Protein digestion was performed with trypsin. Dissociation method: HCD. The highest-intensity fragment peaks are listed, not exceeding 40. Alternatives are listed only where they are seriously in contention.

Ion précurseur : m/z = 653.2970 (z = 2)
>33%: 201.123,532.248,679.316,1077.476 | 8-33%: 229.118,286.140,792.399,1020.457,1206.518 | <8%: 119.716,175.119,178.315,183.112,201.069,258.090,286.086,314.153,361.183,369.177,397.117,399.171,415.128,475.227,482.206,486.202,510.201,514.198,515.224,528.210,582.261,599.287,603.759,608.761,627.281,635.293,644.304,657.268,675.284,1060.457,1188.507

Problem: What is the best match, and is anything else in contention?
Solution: {"VEGC(nem)LFGNGER": "firm, 99%"}

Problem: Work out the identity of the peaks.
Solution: 175.12 y1; 201.12 a2; 229.12 b2; 258.09 int(GC(nem)-CO); 286.09 int(GC(nem)); 286.14 b3; 361.18 y3; 397.12 int(EGC(nem)-H2O); 399.17 int(GC(nem)L); 415.13 int(EGC(nem)); 475.23 y4; 486.20 a4; 514.20 b4; 515.22 y5-NH3; 528.21 int(EGC(nem)L); 532.25 y5; 599.29 a5; 603.76 y10 2+; 627.28 b5; 679.32 y6; 792.40 y7; 1020.46 y8; 1060.46 y9-NH3; 1077.48 y9; 1188.51 y10-H2O; 1206.52 y10

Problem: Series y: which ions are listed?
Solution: y1, y3, y4, y5, y6, y7, y8, y9 and y10.